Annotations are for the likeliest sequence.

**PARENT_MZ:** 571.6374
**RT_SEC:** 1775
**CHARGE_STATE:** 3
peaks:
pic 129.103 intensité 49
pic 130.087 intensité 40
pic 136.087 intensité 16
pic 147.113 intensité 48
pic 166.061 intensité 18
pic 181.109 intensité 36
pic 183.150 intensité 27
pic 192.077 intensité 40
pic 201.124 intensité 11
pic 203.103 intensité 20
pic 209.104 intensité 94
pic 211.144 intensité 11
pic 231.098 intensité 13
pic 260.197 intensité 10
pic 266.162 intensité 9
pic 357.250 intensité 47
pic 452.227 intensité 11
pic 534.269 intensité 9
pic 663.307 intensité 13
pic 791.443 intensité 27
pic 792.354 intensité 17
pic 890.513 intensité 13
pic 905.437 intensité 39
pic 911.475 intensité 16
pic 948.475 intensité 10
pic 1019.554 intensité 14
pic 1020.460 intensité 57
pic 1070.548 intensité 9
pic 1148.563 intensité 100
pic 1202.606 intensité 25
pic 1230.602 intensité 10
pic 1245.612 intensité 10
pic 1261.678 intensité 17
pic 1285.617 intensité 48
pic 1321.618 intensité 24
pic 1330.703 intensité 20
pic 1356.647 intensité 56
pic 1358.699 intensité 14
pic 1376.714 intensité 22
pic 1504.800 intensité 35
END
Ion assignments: 147.11 -> y1 +K; 260.20 -> y2 +I; 357.25 -> y3 +P; 791.44 -> y6 +YRD; 890.51 -> y7 +V; 1019.55 -> y8 +E; 1261.68 -> y10 +IE; 1376.71 -> y11 +D; 1504.80 -> y12 +K; 209.10 -> b2 +AH; 452.23 -> b4 +KD; 1356.65 -> b11; 129.10 -> y1-H2O; 130.09 -> y1-NH3; 1358.70 -> y11-H2O; 905.44 -> b8-NH3; 181.11 -> a2; 183.15 -> int PI-CO; 211.14 -> int PI; 266.16 -> int HK; 534.27 -> int VYRD
Shortlist:
* AHKDIEEVYRDPIK 0.99
Mods: none | Elemental formula: C76H121N21O24 | Calculated monoisotopic mass: 1711.8893 Da | Precursor error: +0.6 ppm | Share of listed intensity explained: 57% | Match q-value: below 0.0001 | Protein: Alpha-1,4 glucan phosphorylase (glgP, A0A0B7H314) | Protein positions: 767-780 | Residues the ladder does not order: A1-H2, I5-E6, Y9-D11

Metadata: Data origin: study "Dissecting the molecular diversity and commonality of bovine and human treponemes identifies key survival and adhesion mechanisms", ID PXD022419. Conditions of this sample: organism: Treponema phagedenis; material: cell pellet. Digestion protease: trypsin. Data acquired on Q Exactive.